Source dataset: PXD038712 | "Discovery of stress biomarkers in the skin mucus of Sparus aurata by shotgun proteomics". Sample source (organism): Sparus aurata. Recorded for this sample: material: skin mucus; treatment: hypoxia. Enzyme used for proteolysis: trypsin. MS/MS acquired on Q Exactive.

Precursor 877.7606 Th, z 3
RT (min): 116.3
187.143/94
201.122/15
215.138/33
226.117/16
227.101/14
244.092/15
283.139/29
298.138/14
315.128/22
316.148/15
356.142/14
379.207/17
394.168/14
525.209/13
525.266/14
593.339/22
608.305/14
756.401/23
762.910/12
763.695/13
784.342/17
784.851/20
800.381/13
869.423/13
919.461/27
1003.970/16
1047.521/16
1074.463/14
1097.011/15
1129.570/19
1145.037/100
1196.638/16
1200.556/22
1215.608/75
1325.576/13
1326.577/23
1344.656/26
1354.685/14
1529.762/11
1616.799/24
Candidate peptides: {"TLQPGQMC[Carbamidomethyl]VSGKEPAQYYTLFGR": "very strong"}
Modified residues: carbamidomethylation on C8
Precursor mass error: -0.8 ppm
Share of listed intensity explained: 69%
Bonds covered: 13 of 22
Protein match: Bifunctional glutamate/proline--tRNA ligase (EPRS1, A0A671YUF6)
Location: 1651-1673
Residues the ladder does not order: T1-L2, P4-Q6, M7-V9, G11-K12, P14-A15, T19-L20, G22-R23
Fragment matches:
187.143 a2
215.138 b2
226.117 int. QP
227.101 int. EP
283.139 int. QPG
298.138 int. EPA
379.207 y3
525.266 int. YTLF
593.339 y5
608.305 y10++
756.401 y6
763.695 y20+++
800.381 y14-NH3++
919.461 y7
1003.970 y17++
1047.521 y8
1145.037 y20++
1200.556 b21++
1215.608 y10
1344.656 y11
1529.762 y13
1616.799 y14